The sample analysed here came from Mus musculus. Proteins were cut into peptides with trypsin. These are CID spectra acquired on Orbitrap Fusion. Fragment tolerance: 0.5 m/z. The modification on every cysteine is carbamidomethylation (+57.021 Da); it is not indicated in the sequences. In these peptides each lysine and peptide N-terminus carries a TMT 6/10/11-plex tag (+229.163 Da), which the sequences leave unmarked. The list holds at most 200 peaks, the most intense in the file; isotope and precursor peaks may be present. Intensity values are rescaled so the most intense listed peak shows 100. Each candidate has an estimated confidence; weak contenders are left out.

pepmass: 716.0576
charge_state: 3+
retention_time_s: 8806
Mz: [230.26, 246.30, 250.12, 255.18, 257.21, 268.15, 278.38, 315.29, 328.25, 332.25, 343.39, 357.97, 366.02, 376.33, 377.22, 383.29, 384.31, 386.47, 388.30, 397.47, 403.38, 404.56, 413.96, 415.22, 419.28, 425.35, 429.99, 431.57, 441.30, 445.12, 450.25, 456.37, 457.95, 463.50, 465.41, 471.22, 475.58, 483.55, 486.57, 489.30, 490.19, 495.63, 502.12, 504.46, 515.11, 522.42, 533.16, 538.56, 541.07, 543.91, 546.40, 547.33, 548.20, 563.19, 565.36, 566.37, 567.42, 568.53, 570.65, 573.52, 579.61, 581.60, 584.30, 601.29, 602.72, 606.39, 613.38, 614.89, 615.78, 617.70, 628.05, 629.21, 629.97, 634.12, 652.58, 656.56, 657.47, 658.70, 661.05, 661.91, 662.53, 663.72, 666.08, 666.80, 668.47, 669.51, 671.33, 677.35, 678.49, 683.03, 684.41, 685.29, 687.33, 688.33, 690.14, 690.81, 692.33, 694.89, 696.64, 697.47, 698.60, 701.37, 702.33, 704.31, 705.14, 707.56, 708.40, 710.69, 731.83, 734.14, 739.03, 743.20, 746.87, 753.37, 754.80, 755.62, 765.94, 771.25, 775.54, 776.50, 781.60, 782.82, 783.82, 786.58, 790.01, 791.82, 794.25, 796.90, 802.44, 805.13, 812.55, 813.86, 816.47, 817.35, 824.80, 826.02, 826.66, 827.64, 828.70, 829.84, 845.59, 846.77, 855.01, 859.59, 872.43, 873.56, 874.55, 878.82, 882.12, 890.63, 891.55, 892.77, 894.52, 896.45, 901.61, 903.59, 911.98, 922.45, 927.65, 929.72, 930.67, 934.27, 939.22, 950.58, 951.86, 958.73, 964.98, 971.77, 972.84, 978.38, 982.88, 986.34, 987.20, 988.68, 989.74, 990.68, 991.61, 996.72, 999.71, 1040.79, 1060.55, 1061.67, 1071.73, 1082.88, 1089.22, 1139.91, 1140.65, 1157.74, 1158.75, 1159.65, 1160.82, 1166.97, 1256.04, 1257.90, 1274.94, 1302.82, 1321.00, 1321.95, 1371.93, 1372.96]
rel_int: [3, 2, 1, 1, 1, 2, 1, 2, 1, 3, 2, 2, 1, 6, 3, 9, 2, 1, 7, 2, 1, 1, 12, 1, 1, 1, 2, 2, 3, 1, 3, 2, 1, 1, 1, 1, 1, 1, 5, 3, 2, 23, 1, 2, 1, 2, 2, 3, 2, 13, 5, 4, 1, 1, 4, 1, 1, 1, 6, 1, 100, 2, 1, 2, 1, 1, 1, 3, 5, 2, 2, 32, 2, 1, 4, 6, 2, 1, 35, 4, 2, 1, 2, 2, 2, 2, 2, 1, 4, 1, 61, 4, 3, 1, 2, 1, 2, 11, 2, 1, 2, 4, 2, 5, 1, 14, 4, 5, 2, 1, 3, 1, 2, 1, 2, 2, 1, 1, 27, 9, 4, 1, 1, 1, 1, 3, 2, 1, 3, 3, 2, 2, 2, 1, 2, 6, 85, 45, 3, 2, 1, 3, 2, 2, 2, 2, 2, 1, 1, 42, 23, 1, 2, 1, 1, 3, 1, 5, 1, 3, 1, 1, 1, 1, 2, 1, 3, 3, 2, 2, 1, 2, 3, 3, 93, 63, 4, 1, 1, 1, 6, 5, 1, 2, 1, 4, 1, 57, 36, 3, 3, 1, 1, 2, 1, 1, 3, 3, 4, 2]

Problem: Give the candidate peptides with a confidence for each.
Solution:
1) IAELGIYPAVDPLDSTSR 0.99

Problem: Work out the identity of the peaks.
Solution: y11++ or b9++ at 579.61, b7 at 989.74, b6 at 826.66, b7 13C at 990.68, y11 at 1157.74, b6 13C at 827.64, y8 at 890.63, y11 13C at 1158.75, y12++ at 661.05, b10++ at 629.21, y7 at 775.54, y8 13C at 891.55, y9++ or b7++ at 495.63, b8++ at 543.91, b6++ at 413.96, y7 13C at 776.50, b4 at 656.56, y5 at 565.36, b11 at 1371.93, y6 at 678.49, b11 13C at 1372.96, b1 at 343.39, b4 13C at 657.47, y5 13C at 566.37

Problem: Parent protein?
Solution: ATP synthase F(1) complex catalytic subunit beta, mitochondrial (Atp5f1b, P56480), residues 389 to 406.

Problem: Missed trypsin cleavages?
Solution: Missed cleavages: none.

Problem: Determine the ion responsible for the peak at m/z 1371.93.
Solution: For m/z 1371.93, the assignment is b11: the first 11 residues (IAELGIYPAVD), charge 1+.

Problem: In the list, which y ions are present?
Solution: y5, y6, y7, y8, y11 and y12.